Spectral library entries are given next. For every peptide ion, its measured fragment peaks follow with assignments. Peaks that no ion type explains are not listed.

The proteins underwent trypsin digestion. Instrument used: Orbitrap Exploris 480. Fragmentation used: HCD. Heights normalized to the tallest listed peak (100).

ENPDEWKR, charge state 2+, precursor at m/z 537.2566
#1 MZ 102.056 INT 15 a1
#2 MZ 159.093 INT 2 W immonium
#3 MZ 175.120 INT 18 y1
#4 MZ 185.093 INT 4 int PD-CO
#5 MZ 213.088 INT 11 int PD
#6 MZ 216.100 INT 9 a2
#7 MZ 226.084 INT 27 b2-H2O
#8 MZ 227.067 INT 3 b2-NH3
#9 MZ 244.094 INT 13 b2
#10 MZ 300.667 INT 2 y4-H2O++
#11 MZ 303.217 INT 5 y2
#12 MZ 342.132 INT 6 int PDE
#13 MZ 367.186 INT 2 y5++
#14 MZ 406.709 INT 8 y6-H2O++
#15 MZ 415.713 INT 98 y6++
#16 MZ 438.165 INT 2 b4-H2O
#17 MZ 464.224 INT 3 y7-NH3++
#18 MZ 472.735 INT 8 y7++
#19 MZ 489.296 INT 17 y3
#20 MZ 528.252 INT 30 precursor-H2O++
#21 MZ 567.208 INT 2 b5-H2O
#22 MZ 600.329 INT 3 y4-H2O
#23 MZ 618.338 INT 25 y4
#24 MZ 715.359 INT 3 y5-H2O
#25 MZ 733.366 INT 24 y5
#26 MZ 812.408 INT 3 y6-H2O
#27 MZ 830.420 INT 100 y6
#28 MZ 944.471 INT 2 y7
Posterior probability: 0.99

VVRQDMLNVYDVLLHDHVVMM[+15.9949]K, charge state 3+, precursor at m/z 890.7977
#1 MZ 104.054 INT 19 M immonium
#2 MZ 110.073 INT 24 H immonium
#3 MZ 129.103 INT 69 y1-H2O
#4 MZ 130.088 INT 22 y1-NH3
#5 MZ 136.076 INT 32 Y immonium
#6 MZ 147.114 INT 34 y1
#7 MZ 230.150 INT 23 y2-CH4SO
#8 MZ 294.151 INT 25 y2
#9 MZ 425.191 INT 43 y3
#10 MZ 478.759 INT 18 b8++
#11 MZ 506.745 INT 22 y8++
#12 MZ 528.292 INT 41 b9++
#13 MZ 598.336 INT 17 b5
#14 MZ 667.341 INT 32 b11++
#15 MZ 764.894 INT 19 b13-NH3++
#16 MZ 842.444 INT 30 b7
#17 MZ 869.463 INT 100 precursor-CH4SO+++
#18 MZ 885.116 INT 24 precursor-NH3+++
#19 MZ 956.504 INT 63 b8
#20 MZ 1012.489 INT 32 y8
#21 MZ 1024.535 INT 62 b17++
#22 MZ 1055.564 INT 35 b9
#23 MZ 1074.058 INT 37 b18++
#24 MZ 1123.592 INT 45 b19++
#25 MZ 1125.552 INT 24 y9
#26 MZ 1201.590 INT 51 b10-NH3
#27 MZ 1333.662 INT 29 b11
Posterior probability: 0.90
Next best: VVRQDMLNVYDVLLHDHVVM[+15.9949]MK (0.05)

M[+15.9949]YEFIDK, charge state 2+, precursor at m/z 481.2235
#1 MZ 102.055 INT 12 E immonium
#2 MZ 120.081 INT 42 F immonium
#3 MZ 129.102 INT 33 y1-H2O
#4 MZ 130.087 INT 13 y1-NH3
#5 MZ 136.076 INT 13 Y immonium
#6 MZ 147.113 INT 27 y1
#7 MZ 244.130 INT 7 y2-H2O
#8 MZ 262.140 INT 35 y2
#9 MZ 283.110 INT 22 a2
#10 MZ 311.105 INT 9 b2
#11 MZ 375.223 INT 15 y3
#12 MZ 376.151 INT 9 b3-CH4SO
#13 MZ 440.152 INT 9 b3
#14 MZ 449.222 INT 100 precursor-CH4SO++
#15 MZ 522.293 INT 37 y4
#16 MZ 523.219 INT 8 b4-CH4SO
#17 MZ 633.330 INT 23 y5-H2O
#18 MZ 651.335 INT 31 y5
#19 MZ 751.333 INT 6 b6-CH4SO
#20 MZ 814.401 INT 21 y6
Posterior probability: 0.99

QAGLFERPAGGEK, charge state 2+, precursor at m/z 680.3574
#1 MZ 101.071 INT 3 a1
#2 MZ 120.082 INT 2 F immonium
#3 MZ 129.103 INT 9 y1-H2O
#4 MZ 130.087 INT 4 y1-NH3
#5 MZ 147.114 INT 12 y1
#6 MZ 172.109 INT 10 a2
#7 MZ 182.093 INT 4 b2-H2O
#8 MZ 183.078 INT 2 b2-NH3
#9 MZ 200.104 INT 10 b2
#10 MZ 257.126 INT 6 b3
#11 MZ 333.180 INT 2 y3
#12 MZ 353.183 INT 5 b4-NH3
#13 MZ 370.210 INT 2 b4
#14 MZ 390.200 INT 3 y4
#15 MZ 495.756 INT 3 y9++
#16 MZ 500.253 INT 2 b5-NH3
#17 MZ 558.293 INT 7 y6
#18 MZ 580.809 INT 9 y11++
#19 MZ 598.300 INT 3 b12-H2O++
#20 MZ 607.303 INT 6 b12++
#21 MZ 616.328 INT 8 y12++
#22 MZ 671.353 INT 49 precursor-H2O++
#23 MZ 671.847 INT 100 precursor-NH3++
#24 MZ 714.393 INT 6 y7
#25 MZ 785.402 INT 3 b7-NH3
#26 MZ 802.431 INT 2 b7
#27 MZ 843.439 INT 10 y8
#28 MZ 972.492 INT 2 y9-H2O
#29 MZ 973.480 INT 2 y9-NH3
#30 MZ 990.506 INT 21 y9
#31 MZ 1027.545 INT 2 b10
#32 MZ 1067.539 INT 2 b11-NH3
#33 MZ 1103.584 INT 4 y10
#34 MZ 1160.612 INT 22 y11
#35 MZ 1196.576 INT 7 b12-NH3
#36 MZ 1213.600 INT 5 b12
#37 MZ 1231.649 INT 6 y12
Posterior probability: 0.99